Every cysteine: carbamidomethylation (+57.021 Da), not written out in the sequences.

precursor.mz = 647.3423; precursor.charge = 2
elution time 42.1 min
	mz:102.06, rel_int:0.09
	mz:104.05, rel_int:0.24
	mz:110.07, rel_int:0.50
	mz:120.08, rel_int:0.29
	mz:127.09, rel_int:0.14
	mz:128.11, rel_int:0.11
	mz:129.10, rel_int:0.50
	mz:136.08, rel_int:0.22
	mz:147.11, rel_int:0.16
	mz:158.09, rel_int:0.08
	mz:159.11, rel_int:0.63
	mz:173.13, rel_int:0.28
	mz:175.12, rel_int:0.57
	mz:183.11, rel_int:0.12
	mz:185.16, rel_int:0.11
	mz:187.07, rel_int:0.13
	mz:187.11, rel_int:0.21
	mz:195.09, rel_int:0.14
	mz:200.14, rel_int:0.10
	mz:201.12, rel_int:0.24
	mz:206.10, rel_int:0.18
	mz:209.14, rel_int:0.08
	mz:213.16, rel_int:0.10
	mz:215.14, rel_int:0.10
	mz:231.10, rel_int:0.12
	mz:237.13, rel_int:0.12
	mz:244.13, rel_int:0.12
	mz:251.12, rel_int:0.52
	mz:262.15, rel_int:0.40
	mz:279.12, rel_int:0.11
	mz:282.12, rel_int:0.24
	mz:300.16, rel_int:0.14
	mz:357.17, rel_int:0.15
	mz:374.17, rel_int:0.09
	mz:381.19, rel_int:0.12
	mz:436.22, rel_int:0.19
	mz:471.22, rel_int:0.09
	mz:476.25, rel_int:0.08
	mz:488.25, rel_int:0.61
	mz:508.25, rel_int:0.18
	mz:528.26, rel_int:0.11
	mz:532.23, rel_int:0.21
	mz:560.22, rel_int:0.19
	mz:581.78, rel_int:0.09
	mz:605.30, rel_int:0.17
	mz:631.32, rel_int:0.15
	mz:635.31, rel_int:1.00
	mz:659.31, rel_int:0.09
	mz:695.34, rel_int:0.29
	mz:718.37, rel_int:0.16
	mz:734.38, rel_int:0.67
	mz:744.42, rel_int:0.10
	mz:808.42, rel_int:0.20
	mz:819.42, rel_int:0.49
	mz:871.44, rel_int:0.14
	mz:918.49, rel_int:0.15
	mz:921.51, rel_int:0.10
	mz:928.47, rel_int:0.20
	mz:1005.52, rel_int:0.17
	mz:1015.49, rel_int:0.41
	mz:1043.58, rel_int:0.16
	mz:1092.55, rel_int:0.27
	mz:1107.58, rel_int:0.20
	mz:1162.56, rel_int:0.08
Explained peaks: 102.06 E immonium, 158.09 y1-17, 173.13 a2, 175.12 y1, 183.11 b2-18, 201.12 b2, 262.15 y2, 357.17 b4-18, 476.25 y4, 718.37 y6, 819.42 y7, 918.49 y8, 1005.52 y9, 1092.55 y10
Call: VTSSVTIEVDSR isolated at M+1
Confidence: probable, 90%
PTMs: none
Calculated monoisotopic mass: 1291.6620 Da
Order taken from the database: V1-T2, I7-E8, V9-D10
Probably mixed in: SVGELISDAM(ox)KK/2 at m/z 647.34, with 147.11 y1, 187.11 b2, 244.13 b3, 695.34 y6, 808.42 y7, 921.51 y8, 1107.58 y10

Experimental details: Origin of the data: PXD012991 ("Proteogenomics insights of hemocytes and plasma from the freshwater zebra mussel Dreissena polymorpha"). Sample species: Dreissena polymorpha. Proteins were subjected to digestion with trypsin. Instrument of acquisition: Q Exactive.